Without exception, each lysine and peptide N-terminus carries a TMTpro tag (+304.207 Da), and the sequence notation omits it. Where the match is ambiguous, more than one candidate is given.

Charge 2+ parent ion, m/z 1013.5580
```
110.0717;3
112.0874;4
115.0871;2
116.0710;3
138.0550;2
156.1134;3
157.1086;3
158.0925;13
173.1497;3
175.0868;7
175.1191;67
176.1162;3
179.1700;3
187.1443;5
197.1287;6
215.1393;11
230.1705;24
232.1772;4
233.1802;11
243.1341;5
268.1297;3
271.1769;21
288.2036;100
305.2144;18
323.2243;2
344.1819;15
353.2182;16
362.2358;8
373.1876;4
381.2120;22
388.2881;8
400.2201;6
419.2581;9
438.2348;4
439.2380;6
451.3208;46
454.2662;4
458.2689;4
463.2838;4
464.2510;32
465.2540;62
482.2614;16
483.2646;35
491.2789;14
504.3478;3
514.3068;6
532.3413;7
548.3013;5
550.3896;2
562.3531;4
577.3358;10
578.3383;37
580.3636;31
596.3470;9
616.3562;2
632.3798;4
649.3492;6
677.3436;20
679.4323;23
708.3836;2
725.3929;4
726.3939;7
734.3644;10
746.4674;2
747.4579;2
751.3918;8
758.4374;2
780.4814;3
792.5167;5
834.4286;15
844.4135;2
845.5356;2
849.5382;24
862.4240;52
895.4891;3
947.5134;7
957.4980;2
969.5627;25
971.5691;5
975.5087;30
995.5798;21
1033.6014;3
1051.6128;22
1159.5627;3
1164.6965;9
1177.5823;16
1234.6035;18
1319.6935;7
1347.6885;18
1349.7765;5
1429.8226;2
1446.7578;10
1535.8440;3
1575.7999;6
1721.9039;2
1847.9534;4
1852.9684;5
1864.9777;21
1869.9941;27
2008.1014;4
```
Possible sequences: {"GEGEGQIW(+15.99)GLVEK": "90%"}
Backbone bonds with an ion: 12 of 12
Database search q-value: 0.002
Protein: Nestin (NES, P48681)
Position in protein: 495-507
Taxon: Homo sapiens
Order taken from the database: none
Peak identities:
m/z 305.2144: intact tag
m/z 362.2358: b1
m/z 373.1876: IW(+15.99)G internal
m/z 451.3208: y1
m/z 463.2838: a2
m/z 491.2789: b2
m/z 548.3013: b3
m/z 562.3531: y2-H2O
m/z 580.3636: y2
m/z 649.3492: a4
m/z 677.3436: b4
m/z 679.4323: y3
m/z 734.3644: b5
m/z 792.5167: y4
m/z 834.4286: a6
m/z 844.4135: b6-H2O
m/z 849.5382: y5
m/z 862.4240: b6
m/z 947.5134: a7
m/z 957.4980: b7-H2O
m/z 975.5087: b7
m/z 1033.6014: y6-H2O
m/z 1051.6128: y6
m/z 1159.5627: b8-H2O
m/z 1164.6965: y7
m/z 1177.5823: b8
m/z 1234.6035: b9
m/z 1319.6935: a10
m/z 1347.6885: b10
m/z 1349.7765: y9
m/z 1446.7578: b11
m/z 1535.8440: y11
m/z 1575.7999: b12

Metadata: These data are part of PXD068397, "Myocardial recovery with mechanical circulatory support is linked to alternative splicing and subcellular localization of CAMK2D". Material from Homo sapiens was analysed. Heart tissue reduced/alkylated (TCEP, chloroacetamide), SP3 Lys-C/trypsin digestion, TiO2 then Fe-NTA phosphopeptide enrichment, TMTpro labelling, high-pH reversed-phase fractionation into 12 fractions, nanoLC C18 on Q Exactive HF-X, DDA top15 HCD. Digest: trypsin. The peptides were measured on Q Exactive HF-X. Multiply charged fragments may be listed at their singly charged m/z, since the data were charge-deconvoluted.